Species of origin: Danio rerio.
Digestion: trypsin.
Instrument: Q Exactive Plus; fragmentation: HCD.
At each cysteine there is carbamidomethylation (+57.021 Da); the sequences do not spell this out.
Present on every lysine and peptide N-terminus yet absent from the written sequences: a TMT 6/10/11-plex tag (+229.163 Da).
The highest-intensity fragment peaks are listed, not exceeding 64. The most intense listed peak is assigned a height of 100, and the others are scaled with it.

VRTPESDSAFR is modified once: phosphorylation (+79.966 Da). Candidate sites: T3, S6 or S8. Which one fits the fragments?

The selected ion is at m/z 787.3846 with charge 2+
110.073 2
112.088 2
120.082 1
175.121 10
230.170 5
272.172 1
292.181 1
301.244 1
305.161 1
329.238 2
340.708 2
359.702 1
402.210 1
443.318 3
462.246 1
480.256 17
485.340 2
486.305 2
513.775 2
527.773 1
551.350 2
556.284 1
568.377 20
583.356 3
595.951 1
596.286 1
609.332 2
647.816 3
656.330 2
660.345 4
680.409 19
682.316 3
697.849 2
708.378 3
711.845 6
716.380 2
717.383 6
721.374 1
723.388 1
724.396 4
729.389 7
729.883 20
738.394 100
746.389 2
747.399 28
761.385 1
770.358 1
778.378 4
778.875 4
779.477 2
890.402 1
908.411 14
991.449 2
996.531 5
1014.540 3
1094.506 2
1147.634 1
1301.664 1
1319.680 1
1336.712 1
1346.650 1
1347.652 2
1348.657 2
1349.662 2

Localized to T3: VRT[Phospho]PESDSAFR. T3, not S6, is consistent with y6 at 682.316 and y8 at 908.411. The modification must be on T3, not on S8, to fit y4 at 480.256, y6 at 682.316 and y8 at 908.411.

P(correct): 99%
Annotated peaks:
112.088 → immonium R-NH3
120.082 → immonium F
175.121 → y1
230.170 → intact tag
301.244 → a1
305.161 → y2-NH3
329.238 → b1
462.246 → y4-H2O
480.256 → y4
485.340 → b2
568.377 → b3-H3PO4
682.316 → y6
738.394 → prec-H3PO4++
778.378 → prec-H2O++
778.875 → prec-NH3++
890.402 → y8-H2O
908.411 → y8
991.449 → y9-H3PO4
996.531 → b7-H3PO4
1094.506 → b7
1301.664 → b10-H3PO4